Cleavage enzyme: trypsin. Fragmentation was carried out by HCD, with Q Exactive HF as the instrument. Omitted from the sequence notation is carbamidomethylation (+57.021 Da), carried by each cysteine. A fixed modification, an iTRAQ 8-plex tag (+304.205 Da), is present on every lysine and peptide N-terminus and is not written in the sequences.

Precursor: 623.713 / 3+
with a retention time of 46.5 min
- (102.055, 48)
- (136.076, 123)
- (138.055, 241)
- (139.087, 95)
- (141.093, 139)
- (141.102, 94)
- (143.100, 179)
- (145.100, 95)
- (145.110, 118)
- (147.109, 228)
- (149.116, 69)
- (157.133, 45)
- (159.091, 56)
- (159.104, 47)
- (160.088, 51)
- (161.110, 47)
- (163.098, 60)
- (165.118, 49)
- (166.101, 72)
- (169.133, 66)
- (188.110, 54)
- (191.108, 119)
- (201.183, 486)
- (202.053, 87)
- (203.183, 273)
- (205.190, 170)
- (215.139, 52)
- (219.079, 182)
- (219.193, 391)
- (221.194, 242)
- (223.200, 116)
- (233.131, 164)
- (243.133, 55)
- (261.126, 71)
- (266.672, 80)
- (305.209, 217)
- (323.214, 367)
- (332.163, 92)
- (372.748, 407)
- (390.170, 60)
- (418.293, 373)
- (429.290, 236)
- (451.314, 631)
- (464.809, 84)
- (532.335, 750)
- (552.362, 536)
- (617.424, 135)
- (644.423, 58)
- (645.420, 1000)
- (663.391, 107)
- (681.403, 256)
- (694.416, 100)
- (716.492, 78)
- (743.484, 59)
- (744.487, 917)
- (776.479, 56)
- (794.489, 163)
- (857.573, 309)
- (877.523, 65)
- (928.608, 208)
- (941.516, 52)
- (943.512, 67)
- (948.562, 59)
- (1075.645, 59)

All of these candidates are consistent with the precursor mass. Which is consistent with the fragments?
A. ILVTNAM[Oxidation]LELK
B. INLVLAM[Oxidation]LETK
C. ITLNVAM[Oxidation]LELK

Candidate B.

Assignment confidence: high
Peak annotations: 102.055 [E immonium], 215.139 [internal-LE-CO], 219.079 [internal-AM[Oxidation]], 233.131 [internal-M[Oxidation]L-CO], 243.133 [internal-LE], 261.126 [internal-M[Oxidation]L], 305.209 [whole tag], 332.163 [internal-LAM[Oxidation]], 390.170 [internal-M[Oxidation]LE], 418.293 [b1], 451.314 [y1], 532.335 [b2], 552.362 [y2], 617.424 [a3], 645.420 [b3], 663.391 [y3-H2O], 681.403 [y3], 716.492 [a4], 744.487 [b4], 776.479 [y4-H2O], 794.489 [y4], 857.573 [b5], 877.523 [y5-CH4SO], 928.608 [b6], 941.516 [y5], 948.562 [y6-CH4SO], 1075.645 [b7]